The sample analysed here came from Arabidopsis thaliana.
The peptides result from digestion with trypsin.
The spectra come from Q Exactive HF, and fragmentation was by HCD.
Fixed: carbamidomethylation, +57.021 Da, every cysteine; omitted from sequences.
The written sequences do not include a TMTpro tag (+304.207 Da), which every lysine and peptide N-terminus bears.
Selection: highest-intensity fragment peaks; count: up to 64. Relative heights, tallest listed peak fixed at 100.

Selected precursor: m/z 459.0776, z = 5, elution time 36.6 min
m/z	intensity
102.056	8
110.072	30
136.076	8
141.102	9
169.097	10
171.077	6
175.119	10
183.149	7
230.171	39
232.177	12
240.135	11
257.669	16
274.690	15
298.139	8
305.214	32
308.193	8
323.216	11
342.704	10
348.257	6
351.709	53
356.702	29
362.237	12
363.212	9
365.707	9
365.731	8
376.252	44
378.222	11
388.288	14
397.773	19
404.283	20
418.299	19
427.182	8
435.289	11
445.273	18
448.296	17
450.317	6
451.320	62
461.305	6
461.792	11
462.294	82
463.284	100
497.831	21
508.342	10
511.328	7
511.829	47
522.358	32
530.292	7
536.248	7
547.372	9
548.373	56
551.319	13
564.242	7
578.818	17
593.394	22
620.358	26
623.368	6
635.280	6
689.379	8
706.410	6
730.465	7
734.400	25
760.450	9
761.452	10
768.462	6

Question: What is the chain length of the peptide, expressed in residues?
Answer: The peptide is 13 residues long.

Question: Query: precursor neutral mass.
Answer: 2290.352 Da, where the mass equals 5 times (m/z − 1.00728).

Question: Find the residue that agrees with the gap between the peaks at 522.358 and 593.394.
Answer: The gap is 71.036, which matches alanine (A), residue mass 71.037.

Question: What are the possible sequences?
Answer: GKEVIPAEEHAAK
P(correct): 99%

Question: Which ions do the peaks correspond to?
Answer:
imm. E 102.06
imm. H 110.07
PAE internal 298.14
intact tag 305.21
b1 362.24
y4++ 365.73
b2++ 397.77
PAEE internal 427.18
y1 451.32
b3++ 462.29
b4++ 511.83
y2 522.36
y7++ 530.29
PAEEH internal 564.24
y8++ 578.82
y3 593.39
PAEEHA internal 635.28

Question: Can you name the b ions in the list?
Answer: b1, b2, b3 and b4.

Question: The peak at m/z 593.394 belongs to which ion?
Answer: The ion y3 accounts for m/z 593.394: the last 3 residues (AAK), charge 1+.

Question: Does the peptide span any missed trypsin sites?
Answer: 1; cleavage was missed after K2.